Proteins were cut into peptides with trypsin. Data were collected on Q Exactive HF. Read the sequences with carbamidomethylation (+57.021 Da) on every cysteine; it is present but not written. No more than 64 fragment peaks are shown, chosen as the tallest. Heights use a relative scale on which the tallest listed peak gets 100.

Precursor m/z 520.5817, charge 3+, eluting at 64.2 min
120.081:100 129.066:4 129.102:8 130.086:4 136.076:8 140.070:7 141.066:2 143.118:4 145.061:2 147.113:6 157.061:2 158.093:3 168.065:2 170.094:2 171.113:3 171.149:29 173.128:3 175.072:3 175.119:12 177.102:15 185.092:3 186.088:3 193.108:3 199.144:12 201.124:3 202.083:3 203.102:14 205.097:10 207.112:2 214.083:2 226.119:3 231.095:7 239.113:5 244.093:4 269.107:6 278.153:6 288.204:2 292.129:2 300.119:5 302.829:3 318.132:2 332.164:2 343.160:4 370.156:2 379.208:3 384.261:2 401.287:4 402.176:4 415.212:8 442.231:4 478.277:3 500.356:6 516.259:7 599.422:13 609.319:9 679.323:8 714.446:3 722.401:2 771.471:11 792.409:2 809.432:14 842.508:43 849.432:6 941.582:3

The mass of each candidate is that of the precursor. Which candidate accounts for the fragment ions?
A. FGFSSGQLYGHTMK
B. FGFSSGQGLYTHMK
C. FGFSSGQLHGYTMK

Candidate B, FGFSSGQGLYTHMK. Count of matched b and y ions: 6 for A, 8 for B and 5 for C.

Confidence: very high, 99%
What each peak is: 120.081 F immonium, 129.102 y1-H2O+, 130.086 y1-NH3+, 136.076 Y immonium, 147.113 y1+, 177.102 a2+, 205.097 b2+, 278.153 y2+, 292.129 GFS internal, 370.156 THM internal, 402.176 YTH internal, 415.212 y3+, 516.259 y4+, 679.323 y5+, 792.409 y6+, 849.432 y7+
Looks chimeric with: VVAGDVVIIR (2+), giving 175.119 y1+, 199.144 b2+, 288.204 y2+, 401.287 y3+, 442.231 b5+, 500.356 y4+, 599.422 y5+, 714.446 y6+, 771.471 y7+, 842.508 y8+, 941.582 y9+